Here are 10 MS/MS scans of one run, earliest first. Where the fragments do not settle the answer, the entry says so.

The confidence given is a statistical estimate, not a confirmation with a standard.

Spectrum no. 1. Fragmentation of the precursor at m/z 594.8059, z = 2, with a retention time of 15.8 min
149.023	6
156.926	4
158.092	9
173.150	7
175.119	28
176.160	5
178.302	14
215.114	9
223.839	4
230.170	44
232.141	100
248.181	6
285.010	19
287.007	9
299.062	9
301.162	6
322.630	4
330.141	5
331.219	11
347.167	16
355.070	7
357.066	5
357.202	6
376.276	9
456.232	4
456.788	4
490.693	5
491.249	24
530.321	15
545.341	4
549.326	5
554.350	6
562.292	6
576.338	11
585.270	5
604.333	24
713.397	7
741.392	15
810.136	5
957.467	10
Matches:
  [TMT6plex]-TC[Carbamidomethyl]IHTN[Deamidated]GR | 99%
Calculated monoisotopic mass: 1187.5920 Da
Precursor error: +4.4 ppm
Measured neutral mass: 1187.597 Da
Order not fixed by the main ion series: none
Assigned peaks:
158.092  y1-NH3
175.119  y1
215.114  y2-NH3
230.170  whole tag
232.141  y2
330.141  y3-NH3
331.219  b1
347.167  y3
491.249  b2
576.338  a3
585.270  y5
604.333  b3
713.397  a4
741.392  b4
957.467  b6

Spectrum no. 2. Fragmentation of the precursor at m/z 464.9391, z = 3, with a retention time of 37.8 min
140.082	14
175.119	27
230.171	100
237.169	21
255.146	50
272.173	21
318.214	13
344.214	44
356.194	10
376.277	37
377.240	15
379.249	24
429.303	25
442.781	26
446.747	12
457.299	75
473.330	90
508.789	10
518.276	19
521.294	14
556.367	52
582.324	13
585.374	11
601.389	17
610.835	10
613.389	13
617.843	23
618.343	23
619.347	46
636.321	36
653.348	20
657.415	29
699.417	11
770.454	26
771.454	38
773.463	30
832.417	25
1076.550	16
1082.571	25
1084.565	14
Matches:
  [TMT6plex]-FSGDRGAPK[TMT6plex] | 99%
Calculated monoisotopic mass: 1391.7927 Da
Precursor error: +2.0 ppm
Measured neutral mass: 1391.795 Da
Order not fixed by the main ion series: S2-G3, G6-A7
Assigned peaks:
230.171  whole tag
237.169  y2^2
376.277  y1
377.240  b1
379.249  y5^2
473.330  y2
508.789  y8^2
521.294  b3
601.389  y4
636.321  b4
832.417  b6-NH3

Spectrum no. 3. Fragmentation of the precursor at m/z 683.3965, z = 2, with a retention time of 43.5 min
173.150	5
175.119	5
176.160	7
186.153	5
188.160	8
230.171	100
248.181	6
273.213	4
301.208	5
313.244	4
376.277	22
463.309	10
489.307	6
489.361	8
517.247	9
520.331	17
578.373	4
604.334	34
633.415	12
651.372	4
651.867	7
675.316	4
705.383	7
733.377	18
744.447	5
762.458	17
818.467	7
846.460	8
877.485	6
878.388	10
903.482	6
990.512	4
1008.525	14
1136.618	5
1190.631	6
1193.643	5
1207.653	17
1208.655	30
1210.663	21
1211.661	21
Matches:
  [TMT6plex]-KMDELGSK[TMT6plex] | 60%
  K[TMT6plex]MDELGSK[TMT6plex] | 35%
Too few site-determining ions to place the modification firmly.
Measured neutral mass: 1364.778 Da
Assigned peaks, assuming the first:
230.171  whole tag
376.277  y1
463.309  y2
489.307  b2
520.331  y3
604.334  b3
633.415  y4
705.383  a4
733.377  b4
744.447  y5-H2O
762.458  y5
818.467  a5
846.460  b5
877.485  y6
903.482  b6
990.512  b7
1008.525  y7

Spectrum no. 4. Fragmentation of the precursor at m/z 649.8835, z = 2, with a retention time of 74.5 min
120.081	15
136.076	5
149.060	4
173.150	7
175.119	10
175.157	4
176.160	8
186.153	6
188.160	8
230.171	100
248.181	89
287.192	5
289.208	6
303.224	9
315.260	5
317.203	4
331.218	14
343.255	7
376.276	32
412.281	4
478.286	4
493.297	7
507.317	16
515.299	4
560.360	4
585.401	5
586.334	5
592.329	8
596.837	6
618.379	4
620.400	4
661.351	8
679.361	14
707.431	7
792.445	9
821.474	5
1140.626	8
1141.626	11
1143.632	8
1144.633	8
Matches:
  [TMT6plex]-TFNSIMK[TMT6plex] | 99%
Calculated monoisotopic mass: 1297.7470 Da
Precursor error: +4.2 ppm
Measured neutral mass: 1297.752 Da
Order not fixed by the main ion series: none
Assigned peaks:
120.081  immonium F
230.171  whole tag
303.224  a1
331.218  b1
376.276  y1
478.286  b2
507.317  y2
592.329  b3
620.400  y3
661.351  b4-H2O
679.361  b4
707.431  y4
792.445  b5
821.474  y5

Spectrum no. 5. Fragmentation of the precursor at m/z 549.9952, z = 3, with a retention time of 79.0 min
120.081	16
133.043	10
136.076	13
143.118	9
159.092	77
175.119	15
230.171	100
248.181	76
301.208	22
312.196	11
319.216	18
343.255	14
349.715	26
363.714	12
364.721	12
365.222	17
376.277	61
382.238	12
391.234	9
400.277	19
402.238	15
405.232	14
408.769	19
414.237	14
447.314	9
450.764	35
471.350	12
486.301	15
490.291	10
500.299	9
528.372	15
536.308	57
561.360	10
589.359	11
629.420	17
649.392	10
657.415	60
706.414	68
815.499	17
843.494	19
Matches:
  K[TMT6plex]LGEWVGLC[Carbamidomethyl]K[TMT6plex] | 90%
  [TMT6plex]-KLGEWVGLC[Carbamidomethyl]K[TMT6plex] | 5%
Too few site-determining ions to place the modification firmly.
Calculated monoisotopic mass: 1646.9584 Da
Precursor error: +3.3 ppm
Measured neutral mass: 1646.964 Da
Order not fixed by the main ion series: K1-L2
Assigned peaks, assuming the first:
133.043  immonium C(cam)
159.092  immonium W
230.171  whole tag
376.277  y1
471.350  b2
500.299  b7^2
528.372  b3
536.308  y2
629.420  a4
649.392  y3
657.415  b4
706.414  y4
815.499  a5
843.494  b5

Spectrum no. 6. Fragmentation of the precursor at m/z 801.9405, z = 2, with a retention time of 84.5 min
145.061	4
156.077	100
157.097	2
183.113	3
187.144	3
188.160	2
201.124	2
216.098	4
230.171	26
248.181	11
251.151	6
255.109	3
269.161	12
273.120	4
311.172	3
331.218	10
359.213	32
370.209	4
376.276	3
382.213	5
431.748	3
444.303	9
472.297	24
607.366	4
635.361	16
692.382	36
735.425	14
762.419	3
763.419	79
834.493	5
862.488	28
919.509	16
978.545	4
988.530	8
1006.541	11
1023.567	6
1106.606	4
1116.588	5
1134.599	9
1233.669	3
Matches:
  [TMT6plex]-EIYGAVGSQVTLH | 99%
Calculated monoisotopic mass: 1601.8616 Da
Precursor error: +3.0 ppm
Measured neutral mass: 1601.866 Da
Order not fixed by the main ion series: none
Assigned peaks:
145.061  internal GS
156.077  y1
157.097  internal VG
183.113  internal VT-H2O
201.124  internal VT
216.098  internal SQ
230.171  whole tag
251.151  y2-H2O
255.109  internal GSQ-H2O
269.161  y2
273.120  internal GSQ
331.218  a1
359.213  b1
370.209  y3
444.303  a2
472.297  b2
607.366  a3
635.361  b3
692.382  b4
735.425  a5
763.419  b5
834.493  a6
862.488  b6
919.509  b7
978.545  a8
988.530  b8-H2O
1006.541  b8
1106.606  a9
1116.588  b9-H2O
1134.599  b9
1233.669  b10

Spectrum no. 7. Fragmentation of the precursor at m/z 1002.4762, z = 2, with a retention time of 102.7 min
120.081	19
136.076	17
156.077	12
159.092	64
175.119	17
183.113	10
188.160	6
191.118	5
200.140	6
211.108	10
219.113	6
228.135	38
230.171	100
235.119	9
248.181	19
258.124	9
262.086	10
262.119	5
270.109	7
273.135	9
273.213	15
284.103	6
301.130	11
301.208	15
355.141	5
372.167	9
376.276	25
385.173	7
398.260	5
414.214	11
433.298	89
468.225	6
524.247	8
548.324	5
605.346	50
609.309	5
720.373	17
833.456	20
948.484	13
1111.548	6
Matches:
  LNWAFNM[Oxidation]YDLDGDGK[TMT6plex] | 99%
Calculated monoisotopic mass: 2002.9298 Da
Precursor error: +4.0 ppm
Measured neutral mass: 2002.938 Da
Order not fixed by the main ion series: L1-N2, A4-M7
Assigned peaks:
120.081  immonium F
136.076  immonium Y
159.092  immonium W
191.118  internal AF-CO
200.140  a2
211.108  b2-NH3
219.113  internal AF
228.135  b2
230.171  whole tag
258.124  internal WA
262.086  internal NM[Oxidation]
262.119  internal FN
273.135  internal NW-CO
301.130  internal NW
372.167  internal NWA
376.276  y1
414.214  b3
433.298  y2
468.225  b4-NH3
548.324  y3
605.346  y4
720.373  y5
833.456  y6
948.484  y7
1111.548  y8

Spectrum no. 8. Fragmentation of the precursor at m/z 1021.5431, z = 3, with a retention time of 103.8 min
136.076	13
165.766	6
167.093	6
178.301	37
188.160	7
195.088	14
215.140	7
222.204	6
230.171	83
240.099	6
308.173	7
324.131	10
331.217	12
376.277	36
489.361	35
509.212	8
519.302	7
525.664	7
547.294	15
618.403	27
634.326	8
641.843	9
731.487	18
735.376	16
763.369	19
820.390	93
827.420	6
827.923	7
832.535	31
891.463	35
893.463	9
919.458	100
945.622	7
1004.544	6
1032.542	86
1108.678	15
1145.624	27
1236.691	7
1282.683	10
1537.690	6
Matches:
  [TMT6plex]-TSESEGVLLHGEGQQGDYITLELK[TMT6plex] via the M+1 peak | 98%
Calculated monoisotopic mass: 3060.6021 Da
Measured neutral mass: 3061.607 Da (M+1 peak)
Order not fixed by the main ion series: S2-E3, G11-Q14, Q15-D17
Assigned peaks:
136.076  immonium Y
167.093  internal HG-CO
195.088  internal HG
215.140  internal IT
230.171  whole tag
308.173  internal LHG
324.131  internal HGE
331.217  b1
376.277  y1
489.361  y2
519.302  a3
547.294  b3
618.403  y3
634.326  b4
641.843  b10^2
731.487  y4
735.376  a5
763.369  b5
820.390  b6
827.420  b14^2
827.923  b14^2 M+1
832.535  y5
891.463  a7
919.458  b7
945.622  y6
1004.544  a8
1032.542  b8
1108.678  y7
1145.624  b9
1282.683  b10

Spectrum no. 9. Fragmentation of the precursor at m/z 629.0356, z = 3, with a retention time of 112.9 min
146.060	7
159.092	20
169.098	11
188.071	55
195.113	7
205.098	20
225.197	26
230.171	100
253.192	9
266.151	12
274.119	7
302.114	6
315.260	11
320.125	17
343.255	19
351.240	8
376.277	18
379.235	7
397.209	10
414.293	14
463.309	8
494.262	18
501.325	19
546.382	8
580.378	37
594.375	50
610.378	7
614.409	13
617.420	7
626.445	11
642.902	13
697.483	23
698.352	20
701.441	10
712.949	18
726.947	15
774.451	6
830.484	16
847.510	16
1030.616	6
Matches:
  [TMT6plex]-LASLSEK[TMT6plex]PPAIDW | 99%
Calculated monoisotopic mass: 1884.0762 Da
Precursor error: +4.6 ppm
Measured neutral mass: 1884.085 Da
Order not fixed by the main ion series: P9-A10
Assigned peaks:
159.092  immonium W
205.098  y1
230.171  whole tag
266.151  internal PPA
302.114  y2-H2O
315.260  a1
320.125  y2
343.255  b1
379.235  internal PPAI
397.209  internal PAID
414.293  b2
494.262  internal PPAID
501.325  b3
594.375  b7^2
614.409  b4
642.902  b8^2
698.352  y6
701.441  b5
726.947  b10^2
830.484  b6

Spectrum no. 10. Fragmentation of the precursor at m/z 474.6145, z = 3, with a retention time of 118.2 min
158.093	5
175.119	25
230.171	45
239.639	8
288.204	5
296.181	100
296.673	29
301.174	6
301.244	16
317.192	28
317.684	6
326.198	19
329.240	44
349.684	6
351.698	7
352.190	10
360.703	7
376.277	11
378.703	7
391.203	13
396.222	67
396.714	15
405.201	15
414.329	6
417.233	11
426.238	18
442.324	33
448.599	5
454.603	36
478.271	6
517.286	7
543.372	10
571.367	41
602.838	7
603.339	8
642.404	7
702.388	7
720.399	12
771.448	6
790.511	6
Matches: unassigned
Measured neutral mass: 1420.822 Da

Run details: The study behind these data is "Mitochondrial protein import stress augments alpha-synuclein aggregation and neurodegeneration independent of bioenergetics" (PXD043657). The material is from Mus musculus. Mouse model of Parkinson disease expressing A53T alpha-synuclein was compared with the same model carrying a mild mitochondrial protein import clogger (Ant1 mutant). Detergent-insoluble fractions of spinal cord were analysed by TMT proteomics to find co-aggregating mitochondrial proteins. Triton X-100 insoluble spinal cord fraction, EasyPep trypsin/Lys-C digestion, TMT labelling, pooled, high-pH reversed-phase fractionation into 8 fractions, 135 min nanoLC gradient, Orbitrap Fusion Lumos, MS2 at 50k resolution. Sample details: material: spinal cord, Triton X-100 insoluble fraction; extract: 0.5% Triton X-100 insoluble fraction. The proteins underwent trypsin digestion. Acquisition instrument: Orbitrap Fusion Lumos.